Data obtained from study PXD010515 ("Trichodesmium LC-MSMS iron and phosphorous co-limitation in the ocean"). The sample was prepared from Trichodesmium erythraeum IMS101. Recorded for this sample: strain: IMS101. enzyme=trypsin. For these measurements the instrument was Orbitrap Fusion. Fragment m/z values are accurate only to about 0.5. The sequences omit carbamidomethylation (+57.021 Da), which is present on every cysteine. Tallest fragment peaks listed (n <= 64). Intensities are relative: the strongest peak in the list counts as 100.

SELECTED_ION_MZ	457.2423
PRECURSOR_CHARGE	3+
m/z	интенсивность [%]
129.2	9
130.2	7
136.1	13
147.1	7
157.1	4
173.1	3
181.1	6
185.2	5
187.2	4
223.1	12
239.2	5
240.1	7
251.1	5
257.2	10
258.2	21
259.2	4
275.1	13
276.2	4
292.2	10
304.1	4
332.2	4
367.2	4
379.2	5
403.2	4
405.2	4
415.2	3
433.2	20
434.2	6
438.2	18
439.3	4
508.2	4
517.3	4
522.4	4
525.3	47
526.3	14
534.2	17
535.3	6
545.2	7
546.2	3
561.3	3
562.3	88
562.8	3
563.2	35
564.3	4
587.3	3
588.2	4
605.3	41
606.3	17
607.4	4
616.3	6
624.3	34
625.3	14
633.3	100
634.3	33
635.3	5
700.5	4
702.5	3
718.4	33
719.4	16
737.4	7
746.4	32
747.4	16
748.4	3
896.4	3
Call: RFEEAIVSYQK
How sure: confident
Modified residues: none; Molecular formula: C62H96N16O19; Monoisotopic mass: 1368.7038 Da; Precursor mass error: +1.0 ppm; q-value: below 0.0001; Neutral mass: 1368.705 Da; Order not fixed by the main ion series: R1-F2
Ions assigned: 129.2: a1 or y1-H2O, 136.1: imm(Y), 147.1: y1, 257.2: y2-H2O, 258.2: y2-NH3, 275.1: y2, 304.1: b2, 415.2: b3-H2O, 433.2: b3, 434.2: b3 isotope, 438.2: y3, 439.3: y3 isotope, 508.2: y4-NH3, 525.3: y4, 526.3: y4 isotope, 534.2: a4 or y9^2+, 545.2: b4-NH3, 546.2: b4-NH3 isotope, 562.3: b4, 616.3: b5-NH3, 624.3: y5, 625.3: y5 isotope, 633.3: b5, 634.3: b5 isotope, 737.4: y6, 746.4: b6, 747.4: b6 isotope